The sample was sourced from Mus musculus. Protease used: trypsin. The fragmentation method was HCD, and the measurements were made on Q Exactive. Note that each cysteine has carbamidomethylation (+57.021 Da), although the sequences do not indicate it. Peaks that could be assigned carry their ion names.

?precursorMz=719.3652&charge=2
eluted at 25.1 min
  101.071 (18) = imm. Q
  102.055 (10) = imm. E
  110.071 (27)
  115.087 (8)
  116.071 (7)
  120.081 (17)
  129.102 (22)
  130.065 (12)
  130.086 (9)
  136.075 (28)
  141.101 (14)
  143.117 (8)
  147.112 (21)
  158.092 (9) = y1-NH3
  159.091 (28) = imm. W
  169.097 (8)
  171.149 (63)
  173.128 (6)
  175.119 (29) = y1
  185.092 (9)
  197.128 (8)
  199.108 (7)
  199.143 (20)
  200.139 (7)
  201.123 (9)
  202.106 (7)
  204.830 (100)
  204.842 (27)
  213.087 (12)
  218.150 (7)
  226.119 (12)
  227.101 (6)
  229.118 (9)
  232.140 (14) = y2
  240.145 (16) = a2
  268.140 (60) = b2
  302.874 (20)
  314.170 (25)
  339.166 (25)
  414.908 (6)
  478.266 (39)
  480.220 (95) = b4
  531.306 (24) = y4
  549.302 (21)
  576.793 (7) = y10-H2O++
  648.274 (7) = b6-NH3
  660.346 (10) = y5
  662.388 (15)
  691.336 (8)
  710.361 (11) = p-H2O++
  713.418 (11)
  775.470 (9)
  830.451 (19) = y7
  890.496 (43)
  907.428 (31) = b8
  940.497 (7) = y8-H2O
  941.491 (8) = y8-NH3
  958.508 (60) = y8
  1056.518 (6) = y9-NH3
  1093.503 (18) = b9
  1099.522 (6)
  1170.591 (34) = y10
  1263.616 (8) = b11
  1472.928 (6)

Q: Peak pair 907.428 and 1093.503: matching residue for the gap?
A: The residue matching the gap of 186.075 is tryptophan (W), residue mass 186.079.

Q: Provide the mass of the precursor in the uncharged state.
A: The m/z less the proton mass (1.00728), all multiplied by 2, is 1436.716 Da.

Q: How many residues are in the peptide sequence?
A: Residues: 12.

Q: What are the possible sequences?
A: (pyro)-QRPDQGLEWIGR
Estimated confidence: near certain, 99%

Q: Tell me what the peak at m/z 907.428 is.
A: At m/z 907.428 the ion is b8, which denotes the first 8 residues (QRPDQGLE), charge 1+.

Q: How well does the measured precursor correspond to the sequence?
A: The computed m/z is 719.3653; the error is therefore -0.1 ppm.